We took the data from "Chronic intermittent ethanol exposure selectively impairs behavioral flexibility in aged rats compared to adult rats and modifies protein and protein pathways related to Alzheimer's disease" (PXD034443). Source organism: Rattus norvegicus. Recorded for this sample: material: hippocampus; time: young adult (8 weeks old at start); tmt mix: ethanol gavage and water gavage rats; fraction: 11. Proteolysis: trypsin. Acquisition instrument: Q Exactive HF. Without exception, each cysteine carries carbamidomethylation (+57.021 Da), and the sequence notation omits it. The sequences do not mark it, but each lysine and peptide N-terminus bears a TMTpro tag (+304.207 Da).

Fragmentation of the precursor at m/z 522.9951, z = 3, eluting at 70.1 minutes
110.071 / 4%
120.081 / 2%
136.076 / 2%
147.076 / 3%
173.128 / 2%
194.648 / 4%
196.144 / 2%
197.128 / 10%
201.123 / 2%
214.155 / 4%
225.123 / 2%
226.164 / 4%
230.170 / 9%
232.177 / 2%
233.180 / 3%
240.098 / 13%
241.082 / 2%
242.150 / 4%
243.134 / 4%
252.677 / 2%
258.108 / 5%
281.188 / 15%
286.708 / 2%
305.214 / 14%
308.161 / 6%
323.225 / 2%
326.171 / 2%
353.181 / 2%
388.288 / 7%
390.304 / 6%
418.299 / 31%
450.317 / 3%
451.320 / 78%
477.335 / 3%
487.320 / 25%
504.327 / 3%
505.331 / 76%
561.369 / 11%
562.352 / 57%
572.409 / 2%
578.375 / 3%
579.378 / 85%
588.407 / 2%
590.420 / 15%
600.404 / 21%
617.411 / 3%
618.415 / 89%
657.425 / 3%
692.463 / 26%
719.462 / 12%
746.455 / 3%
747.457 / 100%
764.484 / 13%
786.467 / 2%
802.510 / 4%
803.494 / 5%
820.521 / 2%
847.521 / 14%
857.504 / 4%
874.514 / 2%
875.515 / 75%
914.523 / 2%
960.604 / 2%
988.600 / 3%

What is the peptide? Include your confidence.
#1 LSLEQIQK (prob. 99%)

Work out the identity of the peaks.
451.320: y1 | 226.164: y1^2 | 579.378: y2 | 692.463: y3 | 820.521: y4 | 418.299: b1 | 505.331: b2 | 618.415: b3 | 747.457: b4 | 875.515: b5 | 988.600: b6 | 561.369: y2-18 | 562.352: y2-17 | 802.510: y4-18 | 803.494: y4-17 | 487.320: b2-18 | 600.404: b3-18 | 857.504: b5-18 | 390.304: a1 | 477.335: a2 | 590.420: a3 | 719.462: a4 | 847.521: a5 | 960.604: a6 | 173.128: SL-28 internal | 201.123: SL internal | 214.155: QI-28 internal | 225.123: LE-18 internal | 240.098: EQ-18 internal | 242.150: QI internal | 243.134: LE internal | 258.108: EQ internal | 305.214: tag ion

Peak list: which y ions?
y1, y2, y3 and y4.